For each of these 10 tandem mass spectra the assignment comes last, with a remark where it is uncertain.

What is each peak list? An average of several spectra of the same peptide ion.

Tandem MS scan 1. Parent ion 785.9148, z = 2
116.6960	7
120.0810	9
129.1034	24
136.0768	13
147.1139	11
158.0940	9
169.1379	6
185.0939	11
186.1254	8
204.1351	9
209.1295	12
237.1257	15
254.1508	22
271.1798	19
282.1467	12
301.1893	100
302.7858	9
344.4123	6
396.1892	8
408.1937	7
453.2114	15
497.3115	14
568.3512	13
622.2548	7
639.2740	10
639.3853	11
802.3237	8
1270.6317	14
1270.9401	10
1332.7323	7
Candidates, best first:
  QINGADY(+57.02)LAAPVPGK (fairly high)
Calculated mass: 1569.8151 Da
Intensity explained: 55%
Protein match: Ribonuclease BN (rbn, P0A8V0)
Peak annotations:
116.6960	7	?
120.0810	9	?
129.1034	24	y1-H2O
136.0768	13	immonium Y
147.1139	11	y1
158.0940	9	?
169.1379	6	?
185.0939	11	?
186.1254	8	y2-H2O
204.1351	9	y2
209.1295	12	?
237.1257	15	?
254.1508	22	internal VPG
271.1798	19	?
282.1467	12	?
301.1893	100	y3
302.7858	9	?
344.4123	6	?
396.1892	8	b4-NH3
408.1937	7	?
453.2114	15	?
497.3115	14	y5
568.3512	13	y6
622.2548	7	?
639.2740	10	?
639.3853	11	y7
802.3237	8	?
1270.6317	14	?
1270.9401	10	?
1332.7323	7	?

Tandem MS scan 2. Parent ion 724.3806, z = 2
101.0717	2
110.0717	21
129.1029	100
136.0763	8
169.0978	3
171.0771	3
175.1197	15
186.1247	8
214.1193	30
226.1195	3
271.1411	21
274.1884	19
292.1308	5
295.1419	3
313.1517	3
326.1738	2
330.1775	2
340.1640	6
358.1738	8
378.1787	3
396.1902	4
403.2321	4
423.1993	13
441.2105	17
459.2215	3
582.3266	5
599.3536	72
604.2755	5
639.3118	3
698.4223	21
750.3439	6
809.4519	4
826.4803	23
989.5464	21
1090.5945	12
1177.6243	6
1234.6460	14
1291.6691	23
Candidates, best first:
  (+57.02)-VGGSTYQVPVEVR (high)
Calculated mass: 1446.7467 Da
Intensity explained: 89%
Protein match: Small ribosomal subunit protein uS7 (rpsG, P02359)
Peak annotations:
101.0717	2	immonium Q
110.0717	21	?
129.1029	100	a1
136.0763	8	immonium Y
169.0978	3	?
171.0771	3	?
175.1197	15	y1
186.1247	8	a2
214.1193	30	b2
226.1195	3	?
271.1411	21	b3
274.1884	19	y2
292.1308	5	internal YQ
295.1419	3	?
313.1517	3	?
326.1738	2	internal PVE
330.1775	2	a4
340.1640	6	b4-H2O
358.1738	8	b4
378.1787	3	?
396.1902	4	?
403.2321	4	y3
423.1993	13	?
441.2105	17	b5-H2O
459.2215	3	b5
582.3266	5	y5-NH3
599.3536	72	y5
604.2755	5	b6-H2O
639.3118	3	?
698.4223	21	y6
750.3439	6	b7
809.4519	4	y7-NH3
826.4803	23	y7
989.5464	21	y8
1090.5945	12	y9
1177.6243	6	y10
1234.6460	14	y11
1291.6691	23	y12

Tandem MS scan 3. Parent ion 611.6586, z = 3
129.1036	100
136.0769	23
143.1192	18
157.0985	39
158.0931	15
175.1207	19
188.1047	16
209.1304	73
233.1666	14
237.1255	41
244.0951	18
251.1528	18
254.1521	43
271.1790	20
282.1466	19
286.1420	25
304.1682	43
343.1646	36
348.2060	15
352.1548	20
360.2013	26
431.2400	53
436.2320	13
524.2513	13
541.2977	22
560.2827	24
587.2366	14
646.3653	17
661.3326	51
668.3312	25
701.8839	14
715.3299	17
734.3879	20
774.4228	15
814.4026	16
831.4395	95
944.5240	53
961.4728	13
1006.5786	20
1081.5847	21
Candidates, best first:
  (+57.02)-QIDQPLHLGITEAGGAR (medium)
  QID(+57.02)QPLHLGITEAGGAR (very low)
Too few site-determining ions to place the modification firmly.
Protein match: 4-hydroxy-3-methylbut-2-en-1-yl diphosphate synthase (flavodoxin) (ispG, P62620)
Peak annotations under the best match:
129.1036	100	?
136.0769	23	?
143.1192	18	?
157.0985	39	?
158.0931	15	a1
175.1207	19	y1
188.1047	16	?
209.1304	73	?
233.1666	14	?
237.1255	41	?
244.0951	18	internal DQ
251.1528	18	internal LH
254.1521	43	?
271.1790	20	a2
282.1466	19	b2-NH3
286.1420	25	?
304.1682	43	?
343.1646	36	?
348.2060	15	internal PLH
352.1548	20	?
360.2013	26	y4
431.2400	53	y5
436.2320	13	b7-H2O++
524.2513	13	b4-H2O
541.2977	22	y11++
560.2827	24	y6
587.2366	14	?
646.3653	17	y13++
661.3326	51	y7
668.3312	25	?
701.8839	14	?
715.3299	17	?
734.3879	20	b6-H2O
774.4228	15	y8
814.4026	16	?
831.4395	95	y9
944.5240	53	y10
961.4728	13	?
1006.5786	20	?
1081.5847	21	y11

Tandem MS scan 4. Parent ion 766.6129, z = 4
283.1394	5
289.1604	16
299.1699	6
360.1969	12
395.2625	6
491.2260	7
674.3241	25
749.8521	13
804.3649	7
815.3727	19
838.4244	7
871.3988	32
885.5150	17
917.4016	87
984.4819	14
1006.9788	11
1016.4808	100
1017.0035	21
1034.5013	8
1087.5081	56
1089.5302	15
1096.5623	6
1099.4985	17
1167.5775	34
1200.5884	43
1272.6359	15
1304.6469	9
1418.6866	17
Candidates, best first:
  LSNDPMNVIDWVNM(+15.99)FALAVNEENAAGGR (fairly high)
Calculated mass: 3062.4226 Da
Intensity explained: 67%
Protein match: L-serine dehydratase 1 (sdaA, P16095)
Peak annotations:
283.1394	5	?
289.1604	16	y3
299.1699	6	?
360.1969	12	y4
395.2625	6	?
491.2260	7	?
674.3241	25	y7
749.8521	13	?
804.3649	7	?
815.3727	19	?
838.4244	7	?
871.3988	32	b8
885.5150	17	?
917.4016	87	y9
984.4819	14	b9
1006.9788	11	?
1016.4808	100	y10
1017.0035	21	?
1034.5013	8	?
1087.5081	56	y11
1089.5302	15	?
1096.5623	6	?
1099.4985	17	b10
1167.5775	34	?
1200.5884	43	y12
1272.6359	15	?
1304.6469	9	?
1418.6866	17	y14

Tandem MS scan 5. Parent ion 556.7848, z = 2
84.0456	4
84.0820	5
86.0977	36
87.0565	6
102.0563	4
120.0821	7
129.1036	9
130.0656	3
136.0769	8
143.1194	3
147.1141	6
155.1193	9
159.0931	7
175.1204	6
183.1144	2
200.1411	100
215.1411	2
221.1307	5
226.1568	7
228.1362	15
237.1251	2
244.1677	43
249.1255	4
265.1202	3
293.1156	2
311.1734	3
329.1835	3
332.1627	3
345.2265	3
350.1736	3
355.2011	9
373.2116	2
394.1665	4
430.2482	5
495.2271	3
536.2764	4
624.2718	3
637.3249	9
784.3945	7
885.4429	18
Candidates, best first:
  (+57.02)-GLTFTYEPK (high)
Calculated mass: 1111.5550 Da
Intensity explained: 88%
Protein match: Tryptophanase (tnaA, P0A853)
Peak annotations:
84.0456	4	immonium E-H2O
84.0820	5	immonium K-NH3
86.0977	36	immonium L/I
87.0565	6	a1
102.0563	4	immonium E
120.0821	7	immonium F
129.1036	9	y1-H2O
130.0656	3	?
136.0769	8	immonium Y
143.1194	3	?
147.1141	6	y1
155.1193	9	?
159.0931	7	?
175.1204	6	?
183.1144	2	?
200.1411	100	a2
215.1411	2	internal LT
221.1307	5	internal TF-CO
226.1568	7	y2-H2O
228.1362	15	b2
237.1251	2	internal TY-CO
244.1677	43	y2
249.1255	4	internal TF
265.1202	3	internal TY
293.1156	2	internal YE
311.1734	3	b3-H2O
329.1835	3	b3
332.1627	3	internal TFT-H2O
345.2265	3	?
350.1736	3	internal TFT
355.2011	9	y3-H2O
373.2116	2	y3
394.1665	4	internal TYE
430.2482	5	?
495.2271	3	?
536.2764	4	y4
624.2718	3	?
637.3249	9	y5
784.3945	7	y6
885.4429	18	y7

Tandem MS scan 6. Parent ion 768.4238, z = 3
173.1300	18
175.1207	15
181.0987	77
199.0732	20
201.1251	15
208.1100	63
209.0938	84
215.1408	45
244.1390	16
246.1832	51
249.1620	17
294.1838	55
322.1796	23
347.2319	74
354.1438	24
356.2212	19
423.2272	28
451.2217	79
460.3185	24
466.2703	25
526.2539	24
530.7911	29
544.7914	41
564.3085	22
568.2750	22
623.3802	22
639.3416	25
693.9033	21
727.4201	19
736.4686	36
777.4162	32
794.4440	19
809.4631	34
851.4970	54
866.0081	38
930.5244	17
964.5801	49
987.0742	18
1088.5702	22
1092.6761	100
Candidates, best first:
  QPLELVDM(+57.02)VEKLDLYITVK (medium)
  QPLELVDMVE(+57.02)KLDLYITVK (very low)
Too few site-determining ions to place the modification firmly.
Protein match: Small ribosomal subunit protein uS9 (rpsI, P0A7X3)
Peak annotations under the best match:
173.1300	18	internal TV-CO
175.1207	15	?
181.0987	77	?
199.0732	20	?
201.1251	15	internal TV
208.1100	63	b2-H2O
209.0938	84	b2-NH3
215.1408	45	internal IT
244.1390	16	?
246.1832	51	y2
249.1620	17	?
294.1838	55	?
322.1796	23	b3-NH3
347.2319	74	y3
354.1438	24	?
356.2212	19	internal LEL
423.2272	28	?
451.2217	79	b4-NH3
460.3185	24	y4
466.2703	25	?
526.2539	24	?
530.7911	29	?
544.7914	41	?
564.3085	22	b5-NH3
568.2750	22	?
623.3802	22	y5
639.3416	25	?
693.9033	21	?
727.4201	19	?
736.4686	36	y6
777.4162	32	b7-H2O
794.4440	19	?
809.4631	34	?
851.4970	54	y7
866.0081	38	?
930.5244	17	?
964.5801	49	y8
987.0742	18	?
1088.5702	22	?
1092.6761	100	y9

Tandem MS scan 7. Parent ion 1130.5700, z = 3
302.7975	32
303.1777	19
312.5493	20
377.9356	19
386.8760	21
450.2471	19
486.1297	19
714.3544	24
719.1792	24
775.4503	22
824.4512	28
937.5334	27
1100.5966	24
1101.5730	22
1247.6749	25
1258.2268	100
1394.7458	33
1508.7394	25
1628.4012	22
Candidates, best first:
  LGWDIEPQNIALTNGSQSAFFYLFNLFAGR (fairly high)
Calculated mass: 3388.6881 Da
Intensity explained: 43%
Protein match: Valine--pyruvate aminotransferase (avtA, P09053)
Peak annotations:
302.7975	32	?
303.1777	19	y3
312.5493	20	?
377.9356	19	?
386.8760	21	?
450.2471	19	y4
486.1297	19	?
714.3544	24	b6
719.1792	24	?
775.4503	22	?
824.4512	28	y7
937.5334	27	y8
1100.5966	24	y9
1101.5730	22	?
1247.6749	25	y10
1258.2268	100	?
1394.7458	33	y11
1508.7394	25	y27-NH3++
1628.4012	22	?

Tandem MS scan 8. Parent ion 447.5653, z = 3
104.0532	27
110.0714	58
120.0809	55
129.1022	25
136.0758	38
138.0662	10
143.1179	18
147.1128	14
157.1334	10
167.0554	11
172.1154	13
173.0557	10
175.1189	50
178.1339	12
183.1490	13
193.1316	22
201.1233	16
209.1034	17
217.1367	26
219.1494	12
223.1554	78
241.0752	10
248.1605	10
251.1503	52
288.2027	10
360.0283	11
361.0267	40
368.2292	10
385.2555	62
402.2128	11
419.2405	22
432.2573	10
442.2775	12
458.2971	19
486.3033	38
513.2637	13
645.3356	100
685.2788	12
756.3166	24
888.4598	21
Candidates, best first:
  MLAHCEAVTPIR (high)
Calculated mass: 1339.6741 Da
Intensity explained: 37%
Protein match: Enoyl-[acyl-carrier-protein] reductase [NADH] FabI (fabI, P0AEK4)
Peak annotations:
104.0532	27	immonium M
110.0714	58	immonium H
120.0809	55	?
129.1022	25	?
136.0758	38	?
138.0662	10	?
143.1179	18	?
147.1128	14	?
157.1334	10	?
167.0554	11	?
172.1154	13	?
173.0557	10	?
175.1189	50	y1
178.1339	12	?
183.1490	13	?
193.1316	22	y3++
201.1233	16	?
209.1034	17	?
217.1367	26	a2
219.1494	12	?
223.1554	78	?
241.0752	10	?
248.1605	10	?
251.1503	52	?
288.2027	10	y2
360.0283	11	?
361.0267	40	?
368.2292	10	y3-NH3
385.2555	62	y3
402.2128	11	?
419.2405	22	?
432.2573	10	?
442.2775	12	?
458.2971	19	?
486.3033	38	y4
513.2637	13	y9++
645.3356	100	?
685.2788	12	b6
756.3166	24	b7
888.4598	21	y8

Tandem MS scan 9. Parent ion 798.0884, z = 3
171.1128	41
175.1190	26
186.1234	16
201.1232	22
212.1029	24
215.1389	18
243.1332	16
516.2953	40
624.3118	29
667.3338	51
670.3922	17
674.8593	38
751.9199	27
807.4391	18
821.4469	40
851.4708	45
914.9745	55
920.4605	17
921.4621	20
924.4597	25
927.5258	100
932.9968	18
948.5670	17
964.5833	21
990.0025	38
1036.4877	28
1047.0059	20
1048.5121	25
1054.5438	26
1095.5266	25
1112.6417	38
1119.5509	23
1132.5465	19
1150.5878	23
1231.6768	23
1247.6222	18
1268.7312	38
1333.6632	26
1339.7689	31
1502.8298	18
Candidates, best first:
  AVIENYAQYAGVK(+58.01)PEQVLVSR (low)
Peak annotations:
171.1128	41	b2
175.1190	26	y1
186.1234	16	?
201.1232	22	?
212.1029	24	?
215.1389	18	?
243.1332	16	?
516.2953	40	?
624.3118	29	?
667.3338	51	?
670.3922	17	?
674.8593	38	?
751.9199	27	?
807.4391	18	y14-H2O++
821.4469	40	?
851.4708	45	?
914.9745	55	?
920.4605	17	?
921.4621	20	?
924.4597	25	y16-H2O++
927.5258	100	y8
932.9968	18	?
948.5670	17	?
964.5833	21	?
990.0025	38	?
1036.4877	28	?
1047.0059	20	?
1048.5121	25	?
1054.5438	26	?
1095.5266	25	?
1112.6417	38	?
1119.5509	23	?
1132.5465	19	?
1150.5878	23	?
1231.6768	23	?
1247.6222	18	?
1268.7312	38	?
1333.6632	26	?
1339.7689	31	?
1502.8298	18	?

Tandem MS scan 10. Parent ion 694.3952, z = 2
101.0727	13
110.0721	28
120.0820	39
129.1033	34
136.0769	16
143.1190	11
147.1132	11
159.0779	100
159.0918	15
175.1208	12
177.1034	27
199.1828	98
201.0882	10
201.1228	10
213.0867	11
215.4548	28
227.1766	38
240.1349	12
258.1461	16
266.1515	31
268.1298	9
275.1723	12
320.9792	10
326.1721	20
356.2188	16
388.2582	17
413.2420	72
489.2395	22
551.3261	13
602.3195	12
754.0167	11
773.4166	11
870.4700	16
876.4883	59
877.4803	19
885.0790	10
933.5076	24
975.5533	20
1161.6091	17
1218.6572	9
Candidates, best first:
  LIE(+57.02)VPVEYIAGK (high)
Calculated mass: 1386.7759 Da
Intensity explained: 52%
Protein match: DNA-directed RNA polymerase subunit beta (rpoB, P0A8V2)
Peak annotations:
101.0727	13	?
110.0721	28	?
120.0820	39	?
129.1033	34	y1-H2O
136.0769	16	immonium Y
143.1190	11	?
147.1132	11	y1
159.0779	100	?
159.0918	15	?
175.1208	12	?
177.1034	27	?
199.1828	98	a2
201.0882	10	?
201.1228	10	?
213.0867	11	?
215.4548	28	?
227.1766	38	b2
240.1349	12	?
258.1461	16	y3-NH3
266.1515	31	?
268.1298	9	?
275.1723	12	y3
320.9792	10	?
326.1721	20	internal PVE
356.2188	16	?
388.2582	17	y4
413.2420	72	b3
489.2395	22	internal PVEY
551.3261	13	y5
602.3195	12	internal PVEYI
754.0167	11	?
773.4166	11	?
870.4700	16	?
876.4883	59	y8
877.4803	19	y8 isotope
885.0790	10	?
933.5076	24	?
975.5533	20	y9
1161.6091	17	y10
1218.6572	9	?

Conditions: Organism: Escherichia coli. Fragmentation method: HCD.